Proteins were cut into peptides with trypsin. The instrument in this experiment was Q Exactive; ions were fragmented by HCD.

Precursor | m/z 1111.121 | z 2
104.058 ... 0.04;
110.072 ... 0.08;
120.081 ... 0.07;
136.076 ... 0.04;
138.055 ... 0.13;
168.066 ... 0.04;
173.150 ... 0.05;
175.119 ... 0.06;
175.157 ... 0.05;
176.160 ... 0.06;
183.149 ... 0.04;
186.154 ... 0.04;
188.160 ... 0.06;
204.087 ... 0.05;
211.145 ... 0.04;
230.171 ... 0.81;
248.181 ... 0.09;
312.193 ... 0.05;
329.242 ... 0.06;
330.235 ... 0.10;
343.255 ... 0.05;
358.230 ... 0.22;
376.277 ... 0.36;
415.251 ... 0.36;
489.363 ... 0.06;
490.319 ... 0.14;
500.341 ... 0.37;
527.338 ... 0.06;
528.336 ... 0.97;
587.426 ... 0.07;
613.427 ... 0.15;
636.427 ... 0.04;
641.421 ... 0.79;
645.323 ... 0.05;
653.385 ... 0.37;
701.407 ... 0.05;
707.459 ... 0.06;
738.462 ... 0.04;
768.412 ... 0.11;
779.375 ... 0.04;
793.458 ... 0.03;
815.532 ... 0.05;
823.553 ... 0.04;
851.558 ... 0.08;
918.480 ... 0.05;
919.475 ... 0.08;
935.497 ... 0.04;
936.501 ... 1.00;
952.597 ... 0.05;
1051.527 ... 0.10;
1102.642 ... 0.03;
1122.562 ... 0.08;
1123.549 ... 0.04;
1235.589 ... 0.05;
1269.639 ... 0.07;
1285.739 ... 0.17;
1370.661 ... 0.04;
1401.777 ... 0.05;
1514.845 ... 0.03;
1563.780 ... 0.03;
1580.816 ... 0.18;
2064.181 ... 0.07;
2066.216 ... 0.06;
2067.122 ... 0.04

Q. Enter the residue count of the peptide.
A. Residue count: 16.

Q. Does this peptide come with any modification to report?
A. Yes. To be listed: a TMT 6/10/11-plex tag on the N-terminus and a TMT 6/10/11-plex tag on K16.

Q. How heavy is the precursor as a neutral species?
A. Multiplying (m/z − 1.00728) by 2 gives a neutral mass of 2220.227 Da.

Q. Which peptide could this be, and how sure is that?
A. (tmt)-QGLLPLTFADPADYNK(tmt)
Estimated probability: 99%

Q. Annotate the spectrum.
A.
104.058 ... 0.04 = unknown;
110.072 ... 0.08 = unknown;
120.081 ... 0.07 = immonium F;
136.076 ... 0.04 = immonium Y;
138.055 ... 0.13 = unknown;
168.066 ... 0.04 = unknown;
173.150 ... 0.05 = unknown;
175.119 ... 0.06 = unknown;
175.157 ... 0.05 = unknown;
176.160 ... 0.06 = unknown;
183.149 ... 0.04 = LP-CO internal;
186.154 ... 0.04 = unknown;
188.160 ... 0.06 = unknown;
204.087 ... 0.05 = unknown;
211.145 ... 0.04 = LP internal;
230.171 ... 0.81 = intact tag;
248.181 ... 0.09 = unknown;
312.193 ... 0.05 = PLT internal;
329.242 ... 0.06 = unknown;
330.235 ... 0.10 = a1;
343.255 ... 0.05 = unknown;
358.230 ... 0.22 = b1;
376.277 ... 0.36 = y1;
415.251 ... 0.36 = b2;
489.363 ... 0.06 = unknown;
490.319 ... 0.14 = y2;
500.341 ... 0.37 = a3;
527.338 ... 0.06 = unknown;
528.336 ... 0.97 = b3;
587.426 ... 0.07 = unknown;
613.427 ... 0.15 = a4;
636.427 ... 0.04 = unknown;
641.421 ... 0.79 = b4;
645.323 ... 0.05 = PLTFAD internal;
653.385 ... 0.37 = y3;
701.407 ... 0.05 = unknown;
707.459 ... 0.06 = unknown;
738.462 ... 0.04 = unknown;
768.412 ... 0.11 = y4;
779.375 ... 0.04 = unknown;
793.458 ... 0.03 = unknown;
815.532 ... 0.05 = unknown;
823.553 ... 0.04 = unknown;
851.558 ... 0.08 = b6;
918.480 ... 0.05 = unknown;
919.475 ... 0.08 = y6-NH3;
935.497 ... 0.04 = unknown;
936.501 ... 1.00 = y6;
952.597 ... 0.05 = b7;
1051.527 ... 0.10 = y7;
1102.642 ... 0.03 = unknown;
1122.562 ... 0.08 = y8;
1123.549 ... 0.04 = unknown;
1235.589 ... 0.05 = unknown;
1269.639 ... 0.07 = y9;
1285.739 ... 0.17 = b10;
1370.661 ... 0.04 = unknown;
1401.777 ... 0.05 = unknown;
1514.845 ... 0.03 = unknown;
1563.780 ... 0.03 = y12-NH3;
1580.816 ... 0.18 = y12;
2064.181 ... 0.07 = unknown;
2066.216 ... 0.06 = unknown;
2067.122 ... 0.04 = unknown

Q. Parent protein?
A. Aconitate hydratase, mitochondrial (ACO2, Q99798), residues 702 to 717.

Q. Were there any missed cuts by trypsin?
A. Missed sites: 0.

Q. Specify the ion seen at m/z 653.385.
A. The peak at m/z 653.385 is the ion y3, which here means the last 3 residues (YNK), charge 1+.

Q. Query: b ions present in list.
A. b1, b2, b3, b4, b6, b7 and b10.